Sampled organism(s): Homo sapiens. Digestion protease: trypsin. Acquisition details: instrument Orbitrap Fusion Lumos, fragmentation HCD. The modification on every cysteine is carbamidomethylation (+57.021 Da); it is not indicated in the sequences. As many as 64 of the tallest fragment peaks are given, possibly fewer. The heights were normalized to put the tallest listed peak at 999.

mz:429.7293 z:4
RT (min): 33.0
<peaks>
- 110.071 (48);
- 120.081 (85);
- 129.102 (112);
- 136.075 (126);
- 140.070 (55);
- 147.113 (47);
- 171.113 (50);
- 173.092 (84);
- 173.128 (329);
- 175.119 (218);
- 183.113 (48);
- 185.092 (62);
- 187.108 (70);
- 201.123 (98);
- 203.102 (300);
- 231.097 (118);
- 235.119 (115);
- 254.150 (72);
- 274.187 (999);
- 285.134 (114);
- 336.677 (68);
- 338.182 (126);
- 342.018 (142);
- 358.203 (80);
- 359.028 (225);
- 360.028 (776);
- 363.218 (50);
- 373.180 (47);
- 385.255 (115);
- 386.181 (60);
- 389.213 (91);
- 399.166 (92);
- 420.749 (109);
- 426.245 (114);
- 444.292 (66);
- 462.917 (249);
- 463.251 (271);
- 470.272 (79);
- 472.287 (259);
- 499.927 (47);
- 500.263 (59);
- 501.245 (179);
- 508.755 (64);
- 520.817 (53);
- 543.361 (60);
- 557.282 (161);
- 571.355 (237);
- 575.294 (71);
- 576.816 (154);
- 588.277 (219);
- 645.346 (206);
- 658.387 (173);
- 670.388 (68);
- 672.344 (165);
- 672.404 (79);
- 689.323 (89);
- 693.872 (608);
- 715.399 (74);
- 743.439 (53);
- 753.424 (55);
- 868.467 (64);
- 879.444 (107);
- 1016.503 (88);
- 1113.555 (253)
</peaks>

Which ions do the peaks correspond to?
175.119  y1 +R
274.187  y2 +V
389.213  y3 +D
575.294  y4 +W
672.344  y5 +P
336.677  y5++
868.467  y7 +PV
576.816  y9++ +QR
645.346  y10++ +H
693.872  y11++ +P
462.917  y11+++
201.123  b2 +VT
557.282  y4-H2O
183.113  b2-H2O
173.128  a2
399.166  internal PWD
715.399  internal PHQRPV
110.071  Imm-H
463.251  y11+++ isotope

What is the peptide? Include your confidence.
* VTEPHQRPVPWDVR, 99%